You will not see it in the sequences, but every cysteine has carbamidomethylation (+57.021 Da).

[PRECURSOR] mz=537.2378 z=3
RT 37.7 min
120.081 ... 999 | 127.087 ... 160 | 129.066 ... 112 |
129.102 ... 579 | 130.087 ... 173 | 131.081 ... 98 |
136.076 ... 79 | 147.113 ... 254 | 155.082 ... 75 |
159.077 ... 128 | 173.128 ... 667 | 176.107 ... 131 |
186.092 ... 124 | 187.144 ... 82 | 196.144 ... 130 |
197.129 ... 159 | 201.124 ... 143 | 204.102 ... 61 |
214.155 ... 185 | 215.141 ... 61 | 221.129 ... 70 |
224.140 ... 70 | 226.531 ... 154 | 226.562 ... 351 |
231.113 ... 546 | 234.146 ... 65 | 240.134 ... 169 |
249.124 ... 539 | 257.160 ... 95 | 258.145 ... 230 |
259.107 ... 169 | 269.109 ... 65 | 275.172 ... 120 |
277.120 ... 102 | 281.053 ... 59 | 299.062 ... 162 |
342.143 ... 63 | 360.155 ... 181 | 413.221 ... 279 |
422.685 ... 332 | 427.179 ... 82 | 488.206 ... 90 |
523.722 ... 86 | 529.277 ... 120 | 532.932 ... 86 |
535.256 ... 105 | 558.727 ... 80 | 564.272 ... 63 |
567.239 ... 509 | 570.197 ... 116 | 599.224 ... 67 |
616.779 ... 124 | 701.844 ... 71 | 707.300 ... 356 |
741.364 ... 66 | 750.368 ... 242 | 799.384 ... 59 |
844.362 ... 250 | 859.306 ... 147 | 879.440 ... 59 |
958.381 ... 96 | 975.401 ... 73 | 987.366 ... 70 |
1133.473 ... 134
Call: EFTVSAMHGDMEQK
Posterior probability: 99%
Mods: none; Formula: C67H104N18O24S2; Theoretical neutral mass: 1608.6912 Da; Mass error: +0.2 ppm; Matched intensity: 61%; Bonds covered: 10 of 13; Measured neutral mass: 1608.692 Da
Fragment ions: imm F at 120.081; y1-H2O at 129.102; y1-NH3 at 130.087; internal-SA-CO at 131.081; y1 at 147.113; internal-SA at 159.077; internal-TV-CO at 173.128; internal-TV at 201.124; a2 at 249.124; y2-H2O at 257.160; y2-NH3 at 258.145; b2-H2O at 259.107; internal-MH at 269.109; y2 at 275.172; b2 at 277.120; b3-H2O at 360.155; y7++ at 422.685; internal-SAMH at 427.179; y8++ at 488.206; y9++ at 523.722; y4 at 535.256; y10-NH3++ at 558.727; b5 at 564.272; y10++ at 567.239; y11++ at 616.779; y6 at 707.300; y7 at 844.362; y8-NH3 at 958.381; y8 at 975.401; y10 at 1133.473

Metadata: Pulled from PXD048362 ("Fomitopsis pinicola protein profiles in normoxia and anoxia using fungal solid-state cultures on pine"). organism=Fomitopsis pinicola. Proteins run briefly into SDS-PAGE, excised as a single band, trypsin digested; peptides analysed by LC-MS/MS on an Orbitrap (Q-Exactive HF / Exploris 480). Digest: trypsin. The spectra were recorded on Orbitrap Exploris 480.